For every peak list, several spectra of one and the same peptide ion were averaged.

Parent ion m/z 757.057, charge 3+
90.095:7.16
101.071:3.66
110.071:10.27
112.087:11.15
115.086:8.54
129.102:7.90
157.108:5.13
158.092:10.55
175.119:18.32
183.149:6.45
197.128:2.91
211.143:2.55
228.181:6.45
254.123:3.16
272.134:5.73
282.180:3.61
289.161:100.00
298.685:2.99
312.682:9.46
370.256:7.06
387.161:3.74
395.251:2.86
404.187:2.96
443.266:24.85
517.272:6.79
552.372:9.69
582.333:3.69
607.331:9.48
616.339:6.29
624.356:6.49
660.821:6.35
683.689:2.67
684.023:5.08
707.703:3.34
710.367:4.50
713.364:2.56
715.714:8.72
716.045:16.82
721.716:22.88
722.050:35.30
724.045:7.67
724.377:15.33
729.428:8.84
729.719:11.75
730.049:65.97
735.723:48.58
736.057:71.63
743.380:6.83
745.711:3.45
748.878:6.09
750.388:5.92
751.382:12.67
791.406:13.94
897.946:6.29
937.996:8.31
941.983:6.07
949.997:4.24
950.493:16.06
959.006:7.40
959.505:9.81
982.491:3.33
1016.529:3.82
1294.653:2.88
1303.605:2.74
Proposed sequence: RVRPDM(+15.99)AQNNADRLVIDGGR [90%]
Molecular formula: C91H157N35O31S
Theoretical neutral mass: 2268.1505 Da
Protein match: Antigen 43 (flu, P39180)
Position in protein: 614-633
Species: Escherichia coli
Stretches of unproven order: R1-D5, M6-D12
Labelled peaks:
101.07 Q immonium
112.09 R-NH3 immonium
157.11 y1-H2O
158.09 y1-NH3
175.12 y1
228.18 a2
272.13 y3-NH3
289.16 y3
312.68 b5++
387.16 y4-NH3
395.25 b3-NH3
404.19 y4
443.27 y8++
517.27 y5
607.33 b5-NH3
616.34 y6
624.36 b5
729.43 y7
735.72 precursor-CH4SO+++
736.06 precursor-CH4SO+++ isotope
751.38 precursor-NH3+++
982.49 b17-NH3++

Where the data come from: Sample source (organism): Escherichia coli. Precursors were fragmented using HCD.